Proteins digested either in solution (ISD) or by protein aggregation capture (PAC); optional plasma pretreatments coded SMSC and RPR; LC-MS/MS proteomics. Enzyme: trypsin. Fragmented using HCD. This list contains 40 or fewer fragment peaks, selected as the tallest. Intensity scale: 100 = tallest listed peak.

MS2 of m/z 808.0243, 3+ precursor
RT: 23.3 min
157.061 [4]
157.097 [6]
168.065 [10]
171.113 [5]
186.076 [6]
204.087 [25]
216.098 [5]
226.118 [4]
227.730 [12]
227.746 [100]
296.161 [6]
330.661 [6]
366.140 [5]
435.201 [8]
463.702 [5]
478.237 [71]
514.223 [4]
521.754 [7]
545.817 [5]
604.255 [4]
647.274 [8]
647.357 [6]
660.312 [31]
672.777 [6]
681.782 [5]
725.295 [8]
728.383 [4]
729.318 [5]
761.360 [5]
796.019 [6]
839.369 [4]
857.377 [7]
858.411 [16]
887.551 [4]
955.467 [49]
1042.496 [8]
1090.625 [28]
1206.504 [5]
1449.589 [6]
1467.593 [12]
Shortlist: {"SPSQNSQQSFDSSSPPTPQC(cam)QK": "very likely"}
Modified residues: carbamidomethylation on C20 | Theoretical neutral mass: 2421.0503 Da | Explained intensity: 51% | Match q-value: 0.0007 | Neutral mass: 2421.051 Da | Order taken from the database: S1-N5, S6-Q7, S9-D11, P18-Q19, C20-K22
Annotation:
157.061 [4] "?"
157.097 [6] "a2"
168.065 [10] "?"
171.113 [5] "?"
186.076 [6] "?"
204.087 [25] "?"
216.098 [5] "internal-SQ"
226.118 [4] "internal-PQ"
227.730 [12] "?"
227.746 [100] "?"
296.161 [6] "internal-PPT"
330.661 [6] "y5(2+)"
366.140 [5] "?"
435.201 [8] "y3"
463.702 [5] "?"
478.237 [71] "y8(2+)"
514.223 [4] "b5"
521.754 [7] "y9(2+)"
545.817 [5] "?"
604.255 [4] "?"
647.274 [8] "?"
647.357 [6] "?"
660.312 [31] "y5"
672.777 [6] "?"
681.782 [5] "?"
725.295 [8] "?"
728.383 [4] "?"
729.318 [5] "b7"
761.360 [5] "y6"
796.019 [6] "?"
839.369 [4] "b8-H2O"
857.377 [7] "b8"
858.411 [16] "y7"
887.551 [4] "?"
955.467 [49] "y8"
1042.496 [8] "y9"
1090.625 [28] "?"
1206.504 [5] "b11"
1449.589 [6] "b14-H2O"
1467.593 [12] "b14"